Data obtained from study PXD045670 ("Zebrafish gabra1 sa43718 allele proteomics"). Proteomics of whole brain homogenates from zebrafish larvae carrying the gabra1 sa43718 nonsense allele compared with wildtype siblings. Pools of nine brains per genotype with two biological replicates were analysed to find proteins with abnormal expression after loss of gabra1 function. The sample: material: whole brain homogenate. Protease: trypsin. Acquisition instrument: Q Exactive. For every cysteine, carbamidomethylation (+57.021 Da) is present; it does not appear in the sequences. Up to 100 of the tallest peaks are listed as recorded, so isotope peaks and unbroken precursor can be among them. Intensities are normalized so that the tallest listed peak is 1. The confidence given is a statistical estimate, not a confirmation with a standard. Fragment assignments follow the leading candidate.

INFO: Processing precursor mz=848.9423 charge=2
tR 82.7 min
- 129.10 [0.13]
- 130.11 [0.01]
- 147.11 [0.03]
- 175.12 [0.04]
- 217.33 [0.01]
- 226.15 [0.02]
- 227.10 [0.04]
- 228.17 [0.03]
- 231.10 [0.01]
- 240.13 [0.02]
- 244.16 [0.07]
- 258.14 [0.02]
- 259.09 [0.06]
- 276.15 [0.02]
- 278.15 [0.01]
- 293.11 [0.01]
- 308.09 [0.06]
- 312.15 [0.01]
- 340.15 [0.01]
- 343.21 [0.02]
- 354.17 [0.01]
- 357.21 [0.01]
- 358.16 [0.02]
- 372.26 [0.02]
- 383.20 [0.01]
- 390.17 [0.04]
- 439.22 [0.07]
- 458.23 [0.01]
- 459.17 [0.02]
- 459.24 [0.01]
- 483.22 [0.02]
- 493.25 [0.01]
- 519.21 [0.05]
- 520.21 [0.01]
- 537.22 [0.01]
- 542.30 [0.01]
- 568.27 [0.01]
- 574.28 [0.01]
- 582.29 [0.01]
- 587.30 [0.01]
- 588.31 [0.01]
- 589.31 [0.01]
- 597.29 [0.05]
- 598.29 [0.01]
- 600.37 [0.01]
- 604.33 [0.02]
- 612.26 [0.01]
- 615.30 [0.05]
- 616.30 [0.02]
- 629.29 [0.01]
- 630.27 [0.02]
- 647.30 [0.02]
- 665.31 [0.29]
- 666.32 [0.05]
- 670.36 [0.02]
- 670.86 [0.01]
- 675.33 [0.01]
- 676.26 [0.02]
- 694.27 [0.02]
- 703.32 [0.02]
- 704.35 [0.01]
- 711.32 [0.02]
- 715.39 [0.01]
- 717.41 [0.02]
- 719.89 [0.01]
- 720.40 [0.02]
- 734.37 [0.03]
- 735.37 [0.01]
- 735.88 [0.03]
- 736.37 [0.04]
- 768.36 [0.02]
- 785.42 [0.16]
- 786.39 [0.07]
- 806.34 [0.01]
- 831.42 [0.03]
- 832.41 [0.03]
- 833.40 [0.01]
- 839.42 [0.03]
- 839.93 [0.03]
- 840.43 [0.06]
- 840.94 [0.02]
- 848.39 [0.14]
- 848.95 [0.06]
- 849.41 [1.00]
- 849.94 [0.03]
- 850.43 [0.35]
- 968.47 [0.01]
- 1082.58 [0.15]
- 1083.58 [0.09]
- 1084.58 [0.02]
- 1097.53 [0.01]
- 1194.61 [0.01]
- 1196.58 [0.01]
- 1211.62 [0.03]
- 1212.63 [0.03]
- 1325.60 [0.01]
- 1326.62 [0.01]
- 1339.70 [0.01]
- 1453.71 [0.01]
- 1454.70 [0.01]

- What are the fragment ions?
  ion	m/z
y1	147.11
y2	244.16
y3	372.26
y5	600.37
y9	1082.58
y10	1211.62
y11²⁺	670.36
y12²⁺	719.89
b2	259.09
b3	358.16
b5	615.30
b8	968.47
b10	1196.58
b11	1325.60
b12	1453.71
y1-H2O	129.10
y2-H2O	226.15
y10-NH3	1194.61
b3-H2O	340.15
b5-H2O	597.29
a2	231.10
a5	587.30
precursor-NH3²⁺	840.43
int. PQQ	354.17
int. EVK	357.21
int. EPQQ	483.22
int. PQQEV	582.29
int. PQQEVE	711.32
y1-H2O iso1	130.11
b5-H2O iso1	598.29
b5 iso1	616.30
y11²⁺ iso1	670.86
precursor-NH3²⁺ iso1	840.94
y9 iso1	1083.58
y9 iso2	1084.58
y10 iso1	1212.63
b11 iso1	1326.62

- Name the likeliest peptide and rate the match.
  EEVKEPQQEVEKPK [secure]

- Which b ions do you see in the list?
  b2, b3, b5, b8, b10, b11 and b12.

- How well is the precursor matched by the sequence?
  By calculation the m/z is 848.9412, which means an error of +1.2 ppm.